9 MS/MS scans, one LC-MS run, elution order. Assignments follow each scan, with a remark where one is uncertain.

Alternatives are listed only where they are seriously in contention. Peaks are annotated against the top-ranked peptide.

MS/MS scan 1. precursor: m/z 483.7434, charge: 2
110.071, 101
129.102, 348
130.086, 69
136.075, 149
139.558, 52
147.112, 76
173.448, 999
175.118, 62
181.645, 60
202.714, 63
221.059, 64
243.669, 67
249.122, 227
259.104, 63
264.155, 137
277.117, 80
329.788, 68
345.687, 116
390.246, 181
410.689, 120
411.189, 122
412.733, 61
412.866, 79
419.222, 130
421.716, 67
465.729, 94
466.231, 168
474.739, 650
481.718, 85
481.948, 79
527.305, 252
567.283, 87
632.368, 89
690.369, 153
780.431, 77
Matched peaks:
* 110.07 = imm(H)
* 129.10 = y1-H2O
* 130.09 = y1-NH3
* 136.08 = imm(Y)
* 147.11 = y1
* 249.12 = a2
* 259.10 = b2-H2O
* 264.16 = y4 2+
* 277.12 = b2
* 345.69 = y5 2+
* 390.25 = y3
* 410.69 = b6 2+
* 411.19 = b6 2+ M+1
* 419.22 = y6 2+
* 474.74 = parent-H2O 2+
* 527.31 = y4
* 690.37 = y5
Best hit: EFYHSRK (fairly confident, 85%)

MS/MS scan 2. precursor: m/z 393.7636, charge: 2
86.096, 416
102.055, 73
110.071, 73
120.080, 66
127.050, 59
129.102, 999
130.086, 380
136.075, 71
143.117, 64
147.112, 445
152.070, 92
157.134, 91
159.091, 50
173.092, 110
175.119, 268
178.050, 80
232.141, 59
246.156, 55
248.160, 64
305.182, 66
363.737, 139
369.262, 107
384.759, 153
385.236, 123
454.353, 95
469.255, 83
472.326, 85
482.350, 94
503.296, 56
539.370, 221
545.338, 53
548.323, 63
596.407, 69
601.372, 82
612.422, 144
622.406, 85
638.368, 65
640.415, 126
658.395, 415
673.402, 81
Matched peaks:
* 86.10 = imm(L/I)
* 129.10 = y1-H2O
* 130.09 = y1-NH3
* 147.11 = y1
* 248.16 = y2
* 305.18 = y3
* 369.26 = b3
* 384.76 = parent-H2O 2+
* 454.35 = a4
* 482.35 = b4
* 539.37 = b5
* 612.42 = a6
* 622.41 = b6-H2O
* 640.42 = b6
Best hit: RVIIGTK (tentative, 55%)

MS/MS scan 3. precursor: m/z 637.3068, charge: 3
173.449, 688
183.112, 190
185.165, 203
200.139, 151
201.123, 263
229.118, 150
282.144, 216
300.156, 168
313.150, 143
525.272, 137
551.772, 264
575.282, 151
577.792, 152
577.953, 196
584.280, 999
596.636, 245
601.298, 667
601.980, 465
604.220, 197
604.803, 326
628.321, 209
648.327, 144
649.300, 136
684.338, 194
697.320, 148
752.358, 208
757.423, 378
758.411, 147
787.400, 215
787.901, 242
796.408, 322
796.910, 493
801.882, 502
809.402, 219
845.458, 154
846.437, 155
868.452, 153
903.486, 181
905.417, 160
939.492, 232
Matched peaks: nothing assigned
Best hit: unassigned

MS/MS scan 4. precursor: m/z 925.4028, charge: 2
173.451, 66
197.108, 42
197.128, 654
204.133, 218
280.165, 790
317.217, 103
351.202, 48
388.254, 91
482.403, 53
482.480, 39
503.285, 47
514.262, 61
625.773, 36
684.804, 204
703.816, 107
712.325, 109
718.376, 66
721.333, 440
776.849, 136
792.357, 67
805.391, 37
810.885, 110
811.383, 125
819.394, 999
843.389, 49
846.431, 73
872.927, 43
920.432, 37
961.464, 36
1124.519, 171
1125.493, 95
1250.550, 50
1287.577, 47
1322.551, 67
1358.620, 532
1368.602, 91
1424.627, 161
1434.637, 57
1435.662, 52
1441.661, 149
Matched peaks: nothing assigned
Best hit: unassigned

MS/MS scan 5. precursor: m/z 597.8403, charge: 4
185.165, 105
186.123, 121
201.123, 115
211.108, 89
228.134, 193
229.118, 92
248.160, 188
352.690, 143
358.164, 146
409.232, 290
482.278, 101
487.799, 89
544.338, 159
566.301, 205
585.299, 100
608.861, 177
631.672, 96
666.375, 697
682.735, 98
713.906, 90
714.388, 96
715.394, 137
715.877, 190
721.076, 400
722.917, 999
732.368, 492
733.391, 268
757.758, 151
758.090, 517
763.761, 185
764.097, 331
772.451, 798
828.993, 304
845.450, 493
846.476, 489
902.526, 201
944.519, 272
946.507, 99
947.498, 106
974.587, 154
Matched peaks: nothing assigned
Best hit: unidentified

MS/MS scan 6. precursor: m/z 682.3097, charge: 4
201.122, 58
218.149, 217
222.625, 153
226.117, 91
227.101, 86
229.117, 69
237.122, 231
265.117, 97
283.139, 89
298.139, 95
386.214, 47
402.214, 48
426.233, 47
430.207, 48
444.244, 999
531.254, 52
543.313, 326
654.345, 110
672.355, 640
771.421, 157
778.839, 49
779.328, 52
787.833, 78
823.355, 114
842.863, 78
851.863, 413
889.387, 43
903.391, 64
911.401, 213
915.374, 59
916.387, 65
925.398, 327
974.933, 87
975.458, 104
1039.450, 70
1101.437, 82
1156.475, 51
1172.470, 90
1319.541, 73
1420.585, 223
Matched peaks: nothing assigned
Best hit: no confident match

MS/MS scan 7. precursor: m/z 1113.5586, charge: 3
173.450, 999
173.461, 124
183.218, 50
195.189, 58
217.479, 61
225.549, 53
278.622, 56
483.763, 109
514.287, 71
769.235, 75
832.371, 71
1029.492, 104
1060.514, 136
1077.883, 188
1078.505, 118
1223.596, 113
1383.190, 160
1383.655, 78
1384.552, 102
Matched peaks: nothing assigned
Best hit: not identified

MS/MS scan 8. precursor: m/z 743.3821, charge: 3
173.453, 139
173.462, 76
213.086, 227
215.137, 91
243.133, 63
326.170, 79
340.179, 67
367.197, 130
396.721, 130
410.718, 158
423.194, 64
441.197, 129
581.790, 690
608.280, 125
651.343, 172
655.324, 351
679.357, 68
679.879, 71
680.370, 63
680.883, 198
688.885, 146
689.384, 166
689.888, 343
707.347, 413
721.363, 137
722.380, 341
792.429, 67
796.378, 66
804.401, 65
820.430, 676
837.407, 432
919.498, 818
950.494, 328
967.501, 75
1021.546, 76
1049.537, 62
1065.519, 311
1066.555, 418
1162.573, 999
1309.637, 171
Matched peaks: nothing assigned
Best hit: unidentified

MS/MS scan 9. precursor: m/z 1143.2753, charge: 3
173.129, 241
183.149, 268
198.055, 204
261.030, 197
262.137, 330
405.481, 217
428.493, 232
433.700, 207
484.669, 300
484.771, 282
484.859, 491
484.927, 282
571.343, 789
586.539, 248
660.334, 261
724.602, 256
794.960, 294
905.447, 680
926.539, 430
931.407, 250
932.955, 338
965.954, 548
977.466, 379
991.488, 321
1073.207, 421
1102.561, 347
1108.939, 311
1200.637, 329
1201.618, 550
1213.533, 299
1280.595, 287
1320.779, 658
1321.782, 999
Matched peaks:
* 262.14 = y2
* 571.34 = y5
* 905.45 = b8
* 926.54 = y8
* 1200.64 = b11
* 1320.78 = y12
* 1321.78 = y12 M+1
Best hit: AYRDQLGTPVVSEFTDTVQPLALNQLPIVDK (tentative, 60%)

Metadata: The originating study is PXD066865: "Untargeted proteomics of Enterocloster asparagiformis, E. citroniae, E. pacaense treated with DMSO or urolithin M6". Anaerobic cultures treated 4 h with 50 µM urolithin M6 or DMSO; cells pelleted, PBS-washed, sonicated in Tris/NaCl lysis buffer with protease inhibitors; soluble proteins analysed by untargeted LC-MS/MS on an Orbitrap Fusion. The sample: material: cell lysate; treatment: vehicle (DMSO); time: 4 h. Proteolytic enzyme: trypsin. The spectra were recorded on Orbitrap Fusion.